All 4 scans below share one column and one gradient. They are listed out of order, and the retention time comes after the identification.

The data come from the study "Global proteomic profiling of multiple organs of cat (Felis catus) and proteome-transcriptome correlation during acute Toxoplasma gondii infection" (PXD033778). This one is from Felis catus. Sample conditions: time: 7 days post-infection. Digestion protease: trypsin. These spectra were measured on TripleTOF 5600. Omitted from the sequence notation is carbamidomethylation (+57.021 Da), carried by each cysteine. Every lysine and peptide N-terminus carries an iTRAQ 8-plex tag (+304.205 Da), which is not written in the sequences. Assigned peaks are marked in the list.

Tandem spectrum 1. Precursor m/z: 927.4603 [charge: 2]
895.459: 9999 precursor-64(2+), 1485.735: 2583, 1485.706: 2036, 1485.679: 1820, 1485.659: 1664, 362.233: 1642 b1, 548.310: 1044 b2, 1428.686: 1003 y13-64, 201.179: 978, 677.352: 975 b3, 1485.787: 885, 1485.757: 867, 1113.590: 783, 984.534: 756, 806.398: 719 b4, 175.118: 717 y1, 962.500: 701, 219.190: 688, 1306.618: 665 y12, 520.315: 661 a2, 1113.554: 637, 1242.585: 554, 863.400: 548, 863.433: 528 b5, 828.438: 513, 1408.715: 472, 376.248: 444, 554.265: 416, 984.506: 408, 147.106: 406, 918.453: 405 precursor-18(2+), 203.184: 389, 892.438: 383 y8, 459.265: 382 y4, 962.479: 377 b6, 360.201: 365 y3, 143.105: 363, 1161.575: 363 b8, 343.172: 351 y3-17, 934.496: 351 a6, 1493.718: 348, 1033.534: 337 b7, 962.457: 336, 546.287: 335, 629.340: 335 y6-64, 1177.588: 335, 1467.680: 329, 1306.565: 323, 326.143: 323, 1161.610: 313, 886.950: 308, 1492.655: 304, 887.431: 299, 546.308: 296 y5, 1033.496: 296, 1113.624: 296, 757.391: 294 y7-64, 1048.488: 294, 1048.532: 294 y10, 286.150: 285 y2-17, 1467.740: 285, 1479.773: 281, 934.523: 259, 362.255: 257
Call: GWEEGVAQM[Oxidation]SVGQR (99%)
Elution time: 23.3 minutes

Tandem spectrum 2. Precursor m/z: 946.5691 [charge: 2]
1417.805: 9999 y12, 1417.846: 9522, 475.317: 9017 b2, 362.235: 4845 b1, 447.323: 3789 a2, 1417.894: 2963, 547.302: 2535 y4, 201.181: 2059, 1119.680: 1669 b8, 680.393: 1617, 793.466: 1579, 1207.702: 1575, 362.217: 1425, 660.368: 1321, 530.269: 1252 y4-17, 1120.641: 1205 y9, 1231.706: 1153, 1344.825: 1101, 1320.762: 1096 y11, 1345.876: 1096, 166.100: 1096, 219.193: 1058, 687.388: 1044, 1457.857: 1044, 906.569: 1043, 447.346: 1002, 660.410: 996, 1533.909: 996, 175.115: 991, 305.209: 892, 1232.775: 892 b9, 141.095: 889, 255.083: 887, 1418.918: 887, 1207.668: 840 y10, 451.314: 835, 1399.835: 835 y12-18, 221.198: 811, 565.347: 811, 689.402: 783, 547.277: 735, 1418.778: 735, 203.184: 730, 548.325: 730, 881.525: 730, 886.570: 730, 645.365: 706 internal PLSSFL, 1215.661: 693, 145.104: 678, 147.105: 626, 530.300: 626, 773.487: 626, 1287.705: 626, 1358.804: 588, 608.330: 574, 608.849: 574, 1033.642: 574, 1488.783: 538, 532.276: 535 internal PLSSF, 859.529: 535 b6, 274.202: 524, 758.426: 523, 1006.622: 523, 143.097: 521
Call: GLPLSSFLILPFQR (99%)
Elution time: 55.3 minutes

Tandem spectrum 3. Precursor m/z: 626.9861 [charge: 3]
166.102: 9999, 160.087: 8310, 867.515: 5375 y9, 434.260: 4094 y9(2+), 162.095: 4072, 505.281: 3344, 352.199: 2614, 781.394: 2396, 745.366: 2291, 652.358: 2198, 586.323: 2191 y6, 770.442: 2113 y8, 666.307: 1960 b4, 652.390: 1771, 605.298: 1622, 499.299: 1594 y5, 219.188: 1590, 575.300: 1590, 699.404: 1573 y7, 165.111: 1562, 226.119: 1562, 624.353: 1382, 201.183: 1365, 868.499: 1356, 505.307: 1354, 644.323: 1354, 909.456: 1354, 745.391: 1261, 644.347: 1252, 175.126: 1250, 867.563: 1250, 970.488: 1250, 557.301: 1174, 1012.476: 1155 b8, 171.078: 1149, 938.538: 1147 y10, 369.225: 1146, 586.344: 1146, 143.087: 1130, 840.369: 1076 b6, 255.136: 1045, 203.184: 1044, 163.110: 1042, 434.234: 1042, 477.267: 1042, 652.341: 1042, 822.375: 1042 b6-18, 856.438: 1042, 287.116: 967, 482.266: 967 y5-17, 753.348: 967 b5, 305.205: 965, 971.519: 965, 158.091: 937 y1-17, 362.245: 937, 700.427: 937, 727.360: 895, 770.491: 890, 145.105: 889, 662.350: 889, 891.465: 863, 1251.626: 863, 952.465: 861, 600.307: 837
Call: GSGCSSTAPALSGPVAR (90%); or EAFEQPQTSSTPPR (5%)
Elution time: 18.8 minutes

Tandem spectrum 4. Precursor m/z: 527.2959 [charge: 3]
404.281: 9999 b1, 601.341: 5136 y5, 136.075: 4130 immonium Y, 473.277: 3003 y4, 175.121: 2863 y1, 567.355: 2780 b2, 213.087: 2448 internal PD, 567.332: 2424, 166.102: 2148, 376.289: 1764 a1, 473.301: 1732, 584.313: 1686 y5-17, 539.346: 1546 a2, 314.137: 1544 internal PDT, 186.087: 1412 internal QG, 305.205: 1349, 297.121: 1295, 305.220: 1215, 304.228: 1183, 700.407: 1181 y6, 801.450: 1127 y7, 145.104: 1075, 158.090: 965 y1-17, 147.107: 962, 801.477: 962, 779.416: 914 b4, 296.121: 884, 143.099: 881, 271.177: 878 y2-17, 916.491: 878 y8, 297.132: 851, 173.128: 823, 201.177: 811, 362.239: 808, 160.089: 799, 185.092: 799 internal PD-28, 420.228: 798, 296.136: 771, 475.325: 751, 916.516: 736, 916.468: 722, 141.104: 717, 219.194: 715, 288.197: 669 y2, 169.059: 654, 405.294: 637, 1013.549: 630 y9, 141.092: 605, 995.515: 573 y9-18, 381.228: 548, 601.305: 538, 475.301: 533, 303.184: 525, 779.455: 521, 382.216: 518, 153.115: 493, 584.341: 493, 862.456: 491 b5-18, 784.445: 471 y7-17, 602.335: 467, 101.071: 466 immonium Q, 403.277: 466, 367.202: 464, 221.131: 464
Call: VYPDTVQGQLR (99%)
Elution time: 23.6 minutes